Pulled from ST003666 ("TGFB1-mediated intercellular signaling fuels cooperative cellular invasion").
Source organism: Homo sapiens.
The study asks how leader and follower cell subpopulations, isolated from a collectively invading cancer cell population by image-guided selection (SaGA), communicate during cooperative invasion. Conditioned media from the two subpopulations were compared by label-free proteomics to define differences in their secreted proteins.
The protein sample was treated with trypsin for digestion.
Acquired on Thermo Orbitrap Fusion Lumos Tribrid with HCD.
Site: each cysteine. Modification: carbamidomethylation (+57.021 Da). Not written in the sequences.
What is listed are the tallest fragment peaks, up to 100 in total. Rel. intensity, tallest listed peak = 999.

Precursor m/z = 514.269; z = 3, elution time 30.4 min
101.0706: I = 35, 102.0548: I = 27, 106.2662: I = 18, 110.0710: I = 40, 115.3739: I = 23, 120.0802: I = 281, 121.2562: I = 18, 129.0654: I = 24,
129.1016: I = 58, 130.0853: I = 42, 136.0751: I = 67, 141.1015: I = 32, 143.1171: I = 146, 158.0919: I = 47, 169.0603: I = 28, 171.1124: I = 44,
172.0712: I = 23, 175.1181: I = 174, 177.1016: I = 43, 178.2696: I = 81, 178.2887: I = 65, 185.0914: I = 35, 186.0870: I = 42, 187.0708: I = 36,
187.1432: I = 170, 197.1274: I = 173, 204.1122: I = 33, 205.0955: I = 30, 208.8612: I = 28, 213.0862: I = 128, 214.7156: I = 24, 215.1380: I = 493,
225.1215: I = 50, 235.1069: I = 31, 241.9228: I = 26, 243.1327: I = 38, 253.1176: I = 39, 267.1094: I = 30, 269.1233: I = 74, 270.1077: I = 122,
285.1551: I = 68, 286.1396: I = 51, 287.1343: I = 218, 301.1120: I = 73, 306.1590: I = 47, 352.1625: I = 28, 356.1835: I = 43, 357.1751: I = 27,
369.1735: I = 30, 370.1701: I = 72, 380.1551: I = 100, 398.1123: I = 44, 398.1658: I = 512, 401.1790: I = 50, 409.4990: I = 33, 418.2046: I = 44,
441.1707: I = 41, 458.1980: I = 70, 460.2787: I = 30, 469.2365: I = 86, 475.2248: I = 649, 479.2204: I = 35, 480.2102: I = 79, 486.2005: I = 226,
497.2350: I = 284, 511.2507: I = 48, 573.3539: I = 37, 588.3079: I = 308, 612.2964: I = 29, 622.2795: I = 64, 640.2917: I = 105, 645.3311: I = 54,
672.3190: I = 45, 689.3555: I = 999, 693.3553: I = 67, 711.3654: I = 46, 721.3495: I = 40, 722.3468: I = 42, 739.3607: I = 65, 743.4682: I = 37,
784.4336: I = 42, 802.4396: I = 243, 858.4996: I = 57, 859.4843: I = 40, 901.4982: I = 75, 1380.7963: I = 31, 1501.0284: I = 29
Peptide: ELPDGQVITIGNER
Match confidence: 0.99
Other candidates: none in contention
Modifications: none
Bonds covered: 8 of 13
Specificity: one end was not made by the enzyme
Residues whose order the peaks leave open: E1-L2, P3-Q6, N12-E13
Assignments:
y1	175.1181
y3	418.2046
y4	475.2248
y5	588.3079
y6	689.3555
y7	802.4396
b2	243.1327
b6	640.2917
b7	739.3607
y1-NH3	158.0919
y2-NH3	287.1343
y3-NH3	401.1790
y4-NH3	458.1980
y7-H2O	784.4336
b2-H2O	225.1215
b6-H2O	622.2795
b7-H2O	721.3495
a1	102.0548
a2	215.1380
a6	612.2964
a7	711.3654
IG-CO internal	143.1171
IG internal	171.1124
GN internal	172.0712
PD-CO internal	185.0914
GQ internal	186.0870
PD internal	213.0862
PDG internal	270.1077
GQV internal	285.1551
DGQ internal	301.1120
PDGQ internal	398.1658
PDGQV internal	497.2350
imm. Q	101.0706